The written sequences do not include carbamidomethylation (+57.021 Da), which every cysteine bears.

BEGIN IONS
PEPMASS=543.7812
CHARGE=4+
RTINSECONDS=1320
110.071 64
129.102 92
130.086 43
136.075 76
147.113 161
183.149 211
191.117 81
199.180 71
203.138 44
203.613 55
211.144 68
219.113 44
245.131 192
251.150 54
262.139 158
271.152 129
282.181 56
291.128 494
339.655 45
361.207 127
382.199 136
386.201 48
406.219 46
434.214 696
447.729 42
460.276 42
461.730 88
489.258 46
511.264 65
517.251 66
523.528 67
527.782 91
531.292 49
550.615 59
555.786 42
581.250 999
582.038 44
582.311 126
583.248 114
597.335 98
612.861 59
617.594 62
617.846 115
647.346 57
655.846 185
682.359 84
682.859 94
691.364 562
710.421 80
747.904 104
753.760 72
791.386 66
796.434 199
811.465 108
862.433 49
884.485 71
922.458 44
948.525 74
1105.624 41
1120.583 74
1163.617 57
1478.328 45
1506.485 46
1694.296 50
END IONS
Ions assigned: y1 +K (147.11), y2 +D (262.14), y3 +V (361.21), y4 +V (460.28), y5 +H (597.34), y6 +I (710.42), y7 +T (811.47), y8 +H (948.53), y10 +SQ (1163.62), y10^2 (582.31), y11^2 +F (655.85), y12^2 +A (691.36), y13^2 +L (747.90), y14^2 +P (796.43), y14^3 (531.29), b2 +RN (271.15), b3 +Y (434.21), b4 +M[Oxidation] (581.25), b4^2 (291.13), b5^2 +P (339.66), b6 +L (791.39), y1-H2O (129.10), y1-NH3 (130.09), y12-H2O^2 (682.36), b4-CH4SO (517.25), a3 (406.22), p-CH4SO^4 (527.78), int PL-CO (183.15), int AF-CO (191.12), int PL (211.14), int AF (219.11), int IH (251.15), int PLA (282.18), int HTIH (489.26), Imm-H (110.07), Imm-Y (136.08), y12-H2O^2 M+1 (682.86)
Potential peptides:
- RNYM[Oxidation]PLAFSQHTIHVVDK: secure
Mods: oxidation on M4
Molecular formula: C97H150N28O27S
Theoretical neutral mass: 2171.0946 Da
Mass error: +0.5 ppm
Backbone bonds with an ion: 15 of 17
From protein: Isoform 3 of Dynactin subunit 4 (DCTN4, Q9UJW0-3)
Position in protein: 171-188
Organism: Homo sapiens
Residues whose order the peaks leave open: R1-N2, S9-Q10

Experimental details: This sample is of Homo sapiens origin. Structural study of the dynactin complex combining cryo-EM with crosslinking mass spectrometry to build models of the shoulder and pointed end. Purified dynactin was crosslinked with BS3, digested, and crosslinked peptides were enriched by strong cation exchange and size exclusion chromatography fractionation before LC-MS/MS; crosslinks support subunit assignment. Sample conditions: run type: fraction series; material: purified dynactin complex from brain; treatment: BS3 crosslinking; dose: 1.5 mM BS3; time: 2 hours crosslinking at 4 °C; extract: peptide size exclusion crosslink enrichment; fraction: SEC fraction 10. For digestion, trypsin was used. Tandem mass spectra were obtained on Orbitrap Fusion Lumos.